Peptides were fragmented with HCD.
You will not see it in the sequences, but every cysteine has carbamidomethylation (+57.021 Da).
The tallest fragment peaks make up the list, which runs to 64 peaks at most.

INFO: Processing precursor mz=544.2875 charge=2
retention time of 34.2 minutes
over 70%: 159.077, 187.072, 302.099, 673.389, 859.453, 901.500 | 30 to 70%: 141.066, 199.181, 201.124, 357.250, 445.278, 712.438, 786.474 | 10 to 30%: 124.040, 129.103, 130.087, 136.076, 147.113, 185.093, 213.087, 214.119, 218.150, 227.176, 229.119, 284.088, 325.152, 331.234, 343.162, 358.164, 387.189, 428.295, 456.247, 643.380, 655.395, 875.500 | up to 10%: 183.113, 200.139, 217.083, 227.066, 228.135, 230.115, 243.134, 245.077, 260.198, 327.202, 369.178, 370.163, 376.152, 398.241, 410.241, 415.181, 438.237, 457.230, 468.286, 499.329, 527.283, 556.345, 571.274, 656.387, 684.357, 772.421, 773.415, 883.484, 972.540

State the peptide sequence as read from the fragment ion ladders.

The precursor has m/z 544.2875 and charge 2+, which gives a neutral mass of 1086.560 Da.

y ladder, read from the C-terminal end, beginning with water plus a proton (19.018):
y1 147.113: +128.095 = K
y2 218.150: +71.037 = A
y3 331.234: +113.084 = L/I
y4 445.278: +114.044 = N
y6 673.389: +228.111 = a mass that would fit D + L/I, or E + V, or M + P
y7 786.474: +113.085 = L/I
y8 901.500: +115.026 = D
Between the last y ion and the whole peptide (MH+): 186.07 = a mass that would fit W, or A + D, or E + G

b-ion ladder, read starting at the N-terminus, from a single proton (1.007):
b ion 187.072: +186.065 = a mass that would fit W, or A + D, or E + G
b ion 302.099: +115.027 = D
b ion 415.181: +113.082 = L/I

That gives <gap 186.065>DL<gap 228.111>NLAK; these steps do not settle the rest. L stands for leucine or isoleucine, which have the same mass.

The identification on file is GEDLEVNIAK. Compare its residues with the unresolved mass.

186.065 = GE (calculated 186.064)
228.111 = EV (calculated 228.111)
The whole peptide comes to 1086.556 Da, against 1086.560 measured.

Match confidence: secure
Peak labels: 147.113 -> y(1) | 218.150 -> y(2) | 331.234 -> y(3) | 445.278 -> y(4) | 673.389 -> y(6) | 786.474 -> y(7) | 901.500 -> y(8) | 187.072 -> b(2) | 302.099 -> b(3) | 415.181 -> b(4) | 129.103 -> y(1)-18 | 130.087 -> y(1)-17 | 200.139 -> y(2)-18 | 201.124 -> y(2)-17 | 883.484 -> y(8)-18 | 284.088 -> b(3)-18 | 159.077 -> a(2) | 387.189 -> a(4) | 214.119 -> VN internal | 217.083 -> ED-28 internal | 227.066 -> ED-18 internal | 228.135 -> NI internal | 229.119 -> DL internal | 243.134 -> LE internal | 245.077 -> ED internal | 325.152 -> EVN-18 internal | 327.202 -> VNI internal | 343.162 -> EVN internal | 358.164 -> EDL internal | 398.241 -> VNIA internal | 456.247 -> LEVN internal | 457.230 -> DLEV internal